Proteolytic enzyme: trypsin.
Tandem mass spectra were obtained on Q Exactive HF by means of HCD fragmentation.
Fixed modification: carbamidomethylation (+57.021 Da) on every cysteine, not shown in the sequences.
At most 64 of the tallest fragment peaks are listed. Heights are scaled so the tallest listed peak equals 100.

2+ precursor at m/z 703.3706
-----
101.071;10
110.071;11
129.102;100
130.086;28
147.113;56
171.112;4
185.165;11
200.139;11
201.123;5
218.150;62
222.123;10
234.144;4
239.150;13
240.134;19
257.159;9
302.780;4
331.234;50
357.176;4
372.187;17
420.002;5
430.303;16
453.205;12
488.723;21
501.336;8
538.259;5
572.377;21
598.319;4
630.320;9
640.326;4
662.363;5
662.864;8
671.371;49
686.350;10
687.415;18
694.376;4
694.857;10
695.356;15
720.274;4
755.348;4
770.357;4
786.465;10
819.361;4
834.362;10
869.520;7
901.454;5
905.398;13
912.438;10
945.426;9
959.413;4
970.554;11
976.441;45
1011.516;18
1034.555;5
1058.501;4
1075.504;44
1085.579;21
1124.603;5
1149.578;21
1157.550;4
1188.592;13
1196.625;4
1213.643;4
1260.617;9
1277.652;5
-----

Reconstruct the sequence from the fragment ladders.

Given a precursor m/z of 703.3706 and a charge of 2+, the neutral mass equals 1404.727 Da.

The y ladder begins at 19.018 (water plus a proton) and is read from the C-terminus:
y1 147.113: +128.095 = K
y2 218.150: +71.037 = A
y3 331.234: +113.084 = L/I
y4 430.303: +99.069 = V
y5 501.336: +71.033 = A
y6 572.377: +71.041 = A
y8 786.465: +214.088 = a gap, perhaps D + V
y10 1034.555: +248.090 = a gap, perhaps M(+15.99) + T
y11 1149.578: +115.023 = D
y12 1277.652: +128.074 = Q
Taking the last y ion from MH+ leaves 128.08 = K

b ions: N-terminus first, starting mass one proton (1.007):
b2 257.159: +256.152 = a gap, perhaps K + Q
b3 372.187: +115.028 = D
b? 834.362: +462.175 = a gap, left open
b? 905.398: +71.036 = A
b? 976.441: +71.043 = A
b? 1075.504: +99.063 = V
b? 1188.592: +113.088 = L/I
From the final b ion to the full peptide (MH+, water subtracted): 199.13 = a gap, perhaps A + K

That gives KQD<gap 248.090><gap 214.088>AAVLAK; these steps do not settle the rest. Any L could be I.

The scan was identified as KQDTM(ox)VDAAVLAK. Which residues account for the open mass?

- TM(ox): calculated 248.083, observed 248.090
- VD: calculated 214.095, observed 214.088
Whole peptide: calculated 1404.728 Da, measured 1404.727.

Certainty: 99%
Marked peaks:
ion	m/z
Q immonium	101.07
y1-H2O	129.10
y1-NH3	130.09
y1	147.11
internal AV	171.11
y2-H2O	200.14
y2-NH3	201.12
y2	218.15
b2-H2O	239.15
b2-NH3	240.13
b2	257.16
y3	331.23
internal VDAA	357.18
b3	372.19
y4	430.30
b8++	453.21
b9++	488.72
y5	501.34
b10++	538.26
y6	572.38
b12++	630.32
p-CH4SO++	671.37
p-H2O++	694.38
p-NH3++	694.86
p-NH3++ M+1	695.36
y8	786.47
b7	834.36
b8	905.40
b9-CH4SO	912.44
b9-NH3	959.41
y10-CH4SO	970.55
b9	976.44
b10-CH4SO	1011.52
y10	1034.56
b10	1075.50
y11-CH4SO	1085.58
y11	1149.58
b11	1188.59
y12-CH4SO	1213.64
y12-NH3	1260.62
y12	1277.65